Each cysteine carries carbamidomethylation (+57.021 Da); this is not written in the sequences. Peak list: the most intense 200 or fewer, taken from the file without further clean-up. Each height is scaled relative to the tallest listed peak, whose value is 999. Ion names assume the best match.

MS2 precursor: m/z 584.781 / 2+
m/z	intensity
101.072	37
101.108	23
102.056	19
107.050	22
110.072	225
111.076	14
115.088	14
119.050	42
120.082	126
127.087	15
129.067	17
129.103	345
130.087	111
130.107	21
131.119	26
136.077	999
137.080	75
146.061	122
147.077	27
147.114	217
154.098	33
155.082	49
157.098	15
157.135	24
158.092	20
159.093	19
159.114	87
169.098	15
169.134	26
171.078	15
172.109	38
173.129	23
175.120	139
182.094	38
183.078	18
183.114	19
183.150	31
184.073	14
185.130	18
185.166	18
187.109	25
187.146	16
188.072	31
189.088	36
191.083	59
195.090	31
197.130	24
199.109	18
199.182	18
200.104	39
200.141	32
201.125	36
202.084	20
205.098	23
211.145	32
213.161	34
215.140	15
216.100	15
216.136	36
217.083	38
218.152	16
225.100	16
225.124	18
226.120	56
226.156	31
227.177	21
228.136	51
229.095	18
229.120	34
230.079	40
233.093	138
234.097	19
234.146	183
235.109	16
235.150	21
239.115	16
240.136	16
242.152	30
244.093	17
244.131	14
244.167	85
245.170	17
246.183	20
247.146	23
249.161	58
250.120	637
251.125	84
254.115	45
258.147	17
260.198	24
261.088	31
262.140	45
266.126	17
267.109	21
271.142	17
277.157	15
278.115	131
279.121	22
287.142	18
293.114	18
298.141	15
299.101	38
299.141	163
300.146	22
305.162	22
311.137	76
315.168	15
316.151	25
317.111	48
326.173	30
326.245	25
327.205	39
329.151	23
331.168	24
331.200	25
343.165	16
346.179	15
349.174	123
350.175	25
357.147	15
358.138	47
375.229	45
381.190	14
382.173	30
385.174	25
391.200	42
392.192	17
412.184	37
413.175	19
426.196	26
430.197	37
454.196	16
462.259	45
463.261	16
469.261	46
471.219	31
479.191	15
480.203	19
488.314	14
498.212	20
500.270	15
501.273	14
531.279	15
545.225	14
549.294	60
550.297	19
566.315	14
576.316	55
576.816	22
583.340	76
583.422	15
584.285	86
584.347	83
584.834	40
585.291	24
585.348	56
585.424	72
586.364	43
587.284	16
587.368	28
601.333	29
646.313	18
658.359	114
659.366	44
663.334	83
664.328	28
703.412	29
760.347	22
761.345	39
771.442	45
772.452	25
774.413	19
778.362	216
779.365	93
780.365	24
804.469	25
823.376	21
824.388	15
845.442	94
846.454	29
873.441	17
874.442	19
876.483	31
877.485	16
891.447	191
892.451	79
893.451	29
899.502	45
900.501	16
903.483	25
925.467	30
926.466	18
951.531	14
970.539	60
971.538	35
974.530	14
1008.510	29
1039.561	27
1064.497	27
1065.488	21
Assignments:
- imm. K, 101.108
- y1-H2O, 129.103
- y1-NH3, 130.087
- y1-H2O M+1, 130.107
- imm. Y, 136.077
- imm. Y M+1, 137.080
- y1, 147.114
- SL-CO internal, 173.129
- SL-H2O internal, 183.114
- NS-H2O internal, 184.073
- SL internal, 201.125
- NS internal, 202.084
- y2-H2O, 216.136
- ID internal, 229.120
- DN internal, 230.079
- y2, 234.146
- y2 M+1, 235.150
- YI-CO internal, 249.161
- a2, 250.120
- a2 M+1, 251.125
- b2-NH3, 261.088
- YI internal, 277.157
- b2, 278.115
- b2 M+1, 279.121
- SLD-H2O internal, 298.141
- DNS-H2O internal, 299.101
- NSL internal, 315.168
- SLD internal, 316.151
- DNS internal, 317.111
- IDN internal, 343.165
- y3, 349.174
- y3 M+1, 350.175
- b3, 391.200
- IDNS internal, 430.197
- y4, 462.259
- y4 M+1, 463.261
- y5-H2O, 531.279
- y5, 549.294
- y5 M+1, 550.297
- y6-NH3, 646.313
- y6, 663.334
- y7-H2O, 760.347
- y7, 778.362
- y7 M+1, 779.365
- y7 M+2, 780.365
- y8-H2O, 873.441
- y8, 891.447
- y8 M+1, 892.451
- y8 M+2, 893.451
Rank 1: NYIDNSLDSK
ID confidence: 99%
Other possibilities: none close
Molecular formula: C49H77N13O20 | Calculated monoisotopic mass: 1167.5408 Da | Explained intensity: 46% | Bond coverage: 8 of 9 | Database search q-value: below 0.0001 | From protein: Cytochrome c oxidase assembly factor 6 (CAALFM_CR10280WA, A0A1D8PU62) | Position in protein: 37-46 | Observed mass: 1167.547 Da

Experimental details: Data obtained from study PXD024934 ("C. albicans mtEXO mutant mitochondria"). Organism: Candida albicans. Sample conditions: material: isolated mitochondria; extract: FASP trypsin digest. Enzyme used for proteolysis: trypsin. Fragmentation by HCD; spectra measured on LTQ Orbitrap Elite.